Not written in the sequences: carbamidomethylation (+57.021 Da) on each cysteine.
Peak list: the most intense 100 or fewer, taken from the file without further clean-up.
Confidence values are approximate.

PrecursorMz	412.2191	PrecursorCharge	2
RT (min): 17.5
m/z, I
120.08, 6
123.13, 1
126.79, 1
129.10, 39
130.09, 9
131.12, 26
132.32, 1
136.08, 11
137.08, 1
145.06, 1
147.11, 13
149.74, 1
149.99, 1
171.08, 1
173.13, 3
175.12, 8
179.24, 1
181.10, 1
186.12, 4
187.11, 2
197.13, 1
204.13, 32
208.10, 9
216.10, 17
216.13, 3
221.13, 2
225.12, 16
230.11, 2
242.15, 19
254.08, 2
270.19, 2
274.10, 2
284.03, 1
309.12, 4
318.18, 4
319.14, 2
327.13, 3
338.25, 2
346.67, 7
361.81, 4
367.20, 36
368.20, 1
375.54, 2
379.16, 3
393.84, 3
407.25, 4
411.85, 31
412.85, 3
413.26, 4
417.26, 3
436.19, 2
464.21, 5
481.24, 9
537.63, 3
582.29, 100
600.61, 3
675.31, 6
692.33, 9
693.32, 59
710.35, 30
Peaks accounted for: y1 147.11; y2 204.13; y3 367.20; y4 481.24; y5 582.29; y6 710.35; b2 242.15; y1-H2O 129.10; y1-NH3 130.09; y2-H2O 186.12; y2-NH3 187.11; y4-NH3 464.21; y6-H2O 692.33; y6-NH3 693.32; y6-H2O++ 346.67; b2-NH3 225.12; int TN 216.10; int QT 230.11; int TNY 379.16; immonium Y 136.08; immonium Y isotope 137.08; y3 isotope 368.20
Match: LQTNYGK
Assignment confidence: 99%
Modified residues: none; Chemical formula: C36H58N10O12; Monoisotopic mass: 822.4236 Da; Error: +0.1 ppm; Share of listed intensity explained: 73%; Bonds covered: 6 of 6; Source protein: Phosphoinositide phosphatase SAC1 (PF3D7_1354200, Q8IDF9); Protein's organism: Plasmodium falciparum; Measured neutral mass: 822.424 Da

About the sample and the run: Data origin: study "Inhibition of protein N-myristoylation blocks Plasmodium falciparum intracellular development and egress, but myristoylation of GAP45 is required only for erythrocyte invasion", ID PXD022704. Source species: Plasmodium falciparum 3D7. Enzyme: trypsin. Acquisition was done on Q Exactive.